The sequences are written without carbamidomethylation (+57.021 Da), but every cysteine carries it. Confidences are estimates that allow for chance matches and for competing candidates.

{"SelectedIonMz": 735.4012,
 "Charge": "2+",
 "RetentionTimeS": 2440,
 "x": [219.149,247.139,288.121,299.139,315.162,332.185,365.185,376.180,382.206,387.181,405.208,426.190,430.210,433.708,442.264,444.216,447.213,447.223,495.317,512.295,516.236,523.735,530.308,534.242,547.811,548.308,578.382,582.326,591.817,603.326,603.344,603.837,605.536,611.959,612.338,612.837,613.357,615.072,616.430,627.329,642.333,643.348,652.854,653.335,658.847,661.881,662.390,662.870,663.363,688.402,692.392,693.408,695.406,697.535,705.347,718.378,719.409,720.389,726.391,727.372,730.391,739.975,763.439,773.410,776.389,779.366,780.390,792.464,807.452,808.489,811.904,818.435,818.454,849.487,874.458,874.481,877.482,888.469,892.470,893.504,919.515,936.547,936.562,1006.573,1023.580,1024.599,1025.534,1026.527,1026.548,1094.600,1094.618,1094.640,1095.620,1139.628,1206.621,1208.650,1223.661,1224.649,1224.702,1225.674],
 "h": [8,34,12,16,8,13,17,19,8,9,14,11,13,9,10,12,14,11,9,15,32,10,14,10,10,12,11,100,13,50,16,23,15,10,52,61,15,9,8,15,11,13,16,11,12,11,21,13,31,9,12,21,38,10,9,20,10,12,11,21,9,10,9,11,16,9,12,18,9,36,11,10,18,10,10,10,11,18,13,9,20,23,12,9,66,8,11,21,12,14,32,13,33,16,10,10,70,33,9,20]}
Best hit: FVEASQLLHLNAK - high, 99%
Mods: none | Monoisotopic mass: 1468.8038 Da | Error: -10.9 ppm | Intensity explained: 45%
Assignments: a2 (219.149); b2 (247.139); y3-NH3 (315.162); y3 (332.185); b3 (376.180); int VEAS (387.181); int SQLL (442.264); b4 (447.223); y9++ (512.295); b5-H2O (516.236); b5 (534.242); y10++ (547.811); y10++ M+1 (548.308); y5 (582.326); y11-H2O++ (603.344); y11-NH3++ (603.837); y11++ (612.338); y11++ M+1 (612.837); y12-H2O++ (652.854); b12-H2O++ (653.335); y12++ (661.881); y6 (695.406); precursor-H2O++ (726.391); y7 (808.489); b8 (888.469); y8-NH3 (919.515); y8 (936.562); y9-NH3 (1006.573); y9 (1023.580); b9 (1025.534); y10 (1094.640); y11-NH3 (1206.621); y11 (1223.661)

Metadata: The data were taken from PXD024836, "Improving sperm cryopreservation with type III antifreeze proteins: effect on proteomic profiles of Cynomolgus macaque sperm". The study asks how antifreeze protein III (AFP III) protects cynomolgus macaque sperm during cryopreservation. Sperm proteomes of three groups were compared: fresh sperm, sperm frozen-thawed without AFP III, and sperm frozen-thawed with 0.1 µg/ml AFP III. Sample conditions: organism: Macaca fascicularis; material: sperm. Digestion: trypsin. What were the spectra measured on? timsTOF Pro.